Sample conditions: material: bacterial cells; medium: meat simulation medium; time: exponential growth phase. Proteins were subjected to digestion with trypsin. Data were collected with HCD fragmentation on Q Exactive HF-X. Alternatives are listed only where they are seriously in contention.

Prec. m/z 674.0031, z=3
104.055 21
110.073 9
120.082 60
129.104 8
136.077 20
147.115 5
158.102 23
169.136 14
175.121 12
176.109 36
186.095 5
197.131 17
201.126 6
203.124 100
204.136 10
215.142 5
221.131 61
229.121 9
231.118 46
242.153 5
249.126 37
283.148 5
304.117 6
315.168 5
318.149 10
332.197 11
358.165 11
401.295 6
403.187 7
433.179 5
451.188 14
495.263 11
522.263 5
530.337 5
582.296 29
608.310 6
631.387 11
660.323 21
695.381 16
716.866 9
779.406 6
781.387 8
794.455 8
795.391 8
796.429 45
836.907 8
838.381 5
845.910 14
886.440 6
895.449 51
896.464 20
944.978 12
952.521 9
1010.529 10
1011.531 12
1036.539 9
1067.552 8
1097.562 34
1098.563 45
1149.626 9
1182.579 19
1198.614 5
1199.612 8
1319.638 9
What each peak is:
m/z 175.121: y1
m/z 401.295: y3
m/z 530.337: y4
m/z 631.387: y5
m/z 794.455: y6
m/z 952.521: y8
m/z 1067.552: y9
m/z 1182.579: y10
m/z 1319.638: y11
m/z 660.323: y11++
m/z 716.866: y12++
m/z 781.387: y13++
m/z 845.910: y14++
m/z 895.449: y15++
m/z 944.978: y16++
m/z 231.118: b2
m/z 836.907: y14-H2O++
m/z 886.440: y15-H2O++
m/z 203.124: a2
m/z 358.165: VEE internal
m/z 104.055: immonium M
m/z 110.073: immonium H
m/z 136.077: immonium Y
Best hit: MVVEELHDDGTYTELIR (secure, 99%)
PTMs: none | Elemental formula: C87H138N22O31S | Calculated monoisotopic mass: 2018.9619 Da | Intensity explained: 40% | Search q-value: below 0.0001 | Precursor neutral mass: 2018.987 Da | Order not fixed by the main ion series: G10-T11
Looks chimeric with: FTSDVTLSYQGK [z=2] - y1 147.115, y2 204.136, b2 249.126, y3 332.197, b4 451.188, y4 495.263, y5 582.296, y6 695.381, y7 796.429, y9 1010.529, y10 1097.562, y11 1198.614